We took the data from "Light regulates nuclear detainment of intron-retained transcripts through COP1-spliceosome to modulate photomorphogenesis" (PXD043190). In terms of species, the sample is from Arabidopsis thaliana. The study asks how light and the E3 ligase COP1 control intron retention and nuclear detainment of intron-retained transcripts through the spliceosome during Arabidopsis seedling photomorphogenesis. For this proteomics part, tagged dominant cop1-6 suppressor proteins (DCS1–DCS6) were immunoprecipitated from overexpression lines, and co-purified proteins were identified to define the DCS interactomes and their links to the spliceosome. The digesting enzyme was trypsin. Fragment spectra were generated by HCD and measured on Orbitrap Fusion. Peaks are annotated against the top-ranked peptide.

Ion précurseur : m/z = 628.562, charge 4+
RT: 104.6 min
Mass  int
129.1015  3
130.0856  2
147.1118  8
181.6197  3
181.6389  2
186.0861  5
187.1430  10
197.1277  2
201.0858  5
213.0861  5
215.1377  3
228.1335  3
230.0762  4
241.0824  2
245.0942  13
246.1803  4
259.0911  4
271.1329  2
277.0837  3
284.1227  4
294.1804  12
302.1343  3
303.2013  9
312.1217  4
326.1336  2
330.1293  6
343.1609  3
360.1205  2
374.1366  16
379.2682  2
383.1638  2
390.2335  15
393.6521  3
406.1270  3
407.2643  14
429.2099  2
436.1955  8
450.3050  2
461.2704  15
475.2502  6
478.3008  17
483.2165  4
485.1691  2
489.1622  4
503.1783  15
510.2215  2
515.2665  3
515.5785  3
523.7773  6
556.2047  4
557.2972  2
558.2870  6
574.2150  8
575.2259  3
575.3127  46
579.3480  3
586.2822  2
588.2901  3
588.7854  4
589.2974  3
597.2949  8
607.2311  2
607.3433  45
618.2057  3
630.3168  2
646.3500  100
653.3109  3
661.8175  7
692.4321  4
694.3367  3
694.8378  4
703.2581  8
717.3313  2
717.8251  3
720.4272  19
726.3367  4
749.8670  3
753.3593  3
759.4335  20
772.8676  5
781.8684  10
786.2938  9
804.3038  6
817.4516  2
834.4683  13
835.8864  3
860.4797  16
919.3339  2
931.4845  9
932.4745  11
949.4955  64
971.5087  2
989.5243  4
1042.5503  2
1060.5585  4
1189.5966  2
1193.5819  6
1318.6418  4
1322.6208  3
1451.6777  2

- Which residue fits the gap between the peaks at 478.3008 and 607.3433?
  It works out to 129.0425, which fits glutamate (E) (residue mass 129.0426).

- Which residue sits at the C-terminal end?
  The residue is lysine (K).

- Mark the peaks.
  129.1015 y1-H2O | 130.0856 y1-NH3 | 147.1118 y1 | 186.0861 AN internal | 187.1430 TI-CO internal | 197.1277 PV internal | 201.0858 AE internal | 213.0861 DP internal | 215.1377 TI internal | 228.1335 LN internal | 230.0762 ND internal | 241.0824 EE-H2O internal | 245.0942 PM[+15.9949] internal | 246.1803 y2 | 259.0911 EE internal | 277.0837 M[+15.9949]E internal | 284.1227 AET-H2O internal | 294.1804 b3 | 302.1343 AET internal | 303.2013 y3 | 330.1293 EEA internal | 343.1609 LND internal | 360.1205 DPM[+15.9949] internal | 374.1366 PM[+15.9949]E internal | 379.2682 a4 | 390.2335 y4 | 406.1270 M[+15.9949]EE internal | 407.2643 b4 | 450.3050 a5 | 461.2704 y5 | 478.3008 b5 | 489.1622 DPM[+15.9949]E internal | 503.1783 PM[+15.9949]EE internal | 557.2972 y6-H2O | 558.2870 y6-NH3 | 574.2150 PM[+15.9949]EEA internal | 575.3127 y6 | 579.3480 a6 | 607.3433 b6 | 646.3500 y7 | 692.4321 a7 | 703.2581 PM[+15.9949]EEAE internal | 720.4272 b7 | 749.8670 y15-CH4SO++ | 759.4335 y8 | 772.8676 y15-H2O++ | 781.8684 y15++ | 834.4683 b8 | 860.4797 y9 | 931.4845 b9-H2O | 932.4745 b9-NH3 | 949.4955 b9 | 971.5087 y10-H2O | 989.5243 y10 | 1042.5503 y11-H2O | 1060.5585 y11 | 1189.5966 y12 | 1193.5819 b11 | 1318.6418 y13 | 1322.6208 b12 | 1451.6777 b13

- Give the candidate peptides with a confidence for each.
  PPVLAELNDPM[+15.9949]EEAETIANASGVK
Confidence: confident, 99%
Other candidates: none in contention

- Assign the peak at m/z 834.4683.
  m/z 834.4683 corresponds to b8, i.e. the first 8 residues (PPVLAELN), charge 1+.

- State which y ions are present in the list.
  y1, y2, y3, y4, y5, y6, y7, y8, y9, y10, y11, y12, y13 and y15.

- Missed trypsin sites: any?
  No missed sites.

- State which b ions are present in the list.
  b3, b4, b5, b6, b7, b8, b9, b11, b12 and b13.